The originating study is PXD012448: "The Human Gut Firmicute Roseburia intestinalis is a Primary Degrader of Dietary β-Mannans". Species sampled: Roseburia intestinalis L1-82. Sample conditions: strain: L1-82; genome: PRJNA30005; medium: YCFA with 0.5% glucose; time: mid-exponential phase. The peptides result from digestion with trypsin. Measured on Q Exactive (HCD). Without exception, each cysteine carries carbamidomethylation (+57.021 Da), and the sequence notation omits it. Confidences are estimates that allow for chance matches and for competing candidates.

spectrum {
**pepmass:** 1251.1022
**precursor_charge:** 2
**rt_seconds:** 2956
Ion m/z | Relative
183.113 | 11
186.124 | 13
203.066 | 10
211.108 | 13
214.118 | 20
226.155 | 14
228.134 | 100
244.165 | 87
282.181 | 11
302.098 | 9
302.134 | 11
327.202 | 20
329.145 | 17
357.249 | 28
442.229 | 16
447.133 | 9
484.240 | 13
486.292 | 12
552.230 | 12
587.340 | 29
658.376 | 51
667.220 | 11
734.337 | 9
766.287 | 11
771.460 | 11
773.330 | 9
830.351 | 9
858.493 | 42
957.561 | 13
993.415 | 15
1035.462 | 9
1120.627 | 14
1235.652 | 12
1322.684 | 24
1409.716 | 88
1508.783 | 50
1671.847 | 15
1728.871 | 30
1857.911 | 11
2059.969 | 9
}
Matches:
- INVDSDEGYVSSDYVSIATELPK (confidence 0.99)
Explained intensity: 90%; Cleavages seen: 19 of 22; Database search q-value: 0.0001; Order not shown by the fragments: I1-N2, S5-D6, P22-K23
Labelled peaks: 186.124 (internal NV-CO), 203.066 (internal DS), 211.108 (b2-NH3+), 214.118 (internal NV), 226.155 (y2-H2O+), 228.134 (b2+), 244.165 (y2+), 302.098 (internal DEG), 302.134 (internal VDS), 327.202 (b3+), 329.145 (internal NVD), 357.249 (y3+), 442.229 (b4+), 447.133 (internal DSDE), 486.292 (y4+), 587.340 (y5+), 658.376 (y6+), 771.460 (y7+), 773.330 (b7+), 830.351 (b8+), 858.493 (y8+), 957.561 (y9+), 993.415 (b9+), 1120.627 (y10+), 1235.652 (y11+), 1322.684 (y12+), 1409.716 (y13+), 1508.783 (y14+), 1671.847 (y15+), 1728.871 (y16+), 1857.911 (y17+), 2059.969 (y19+)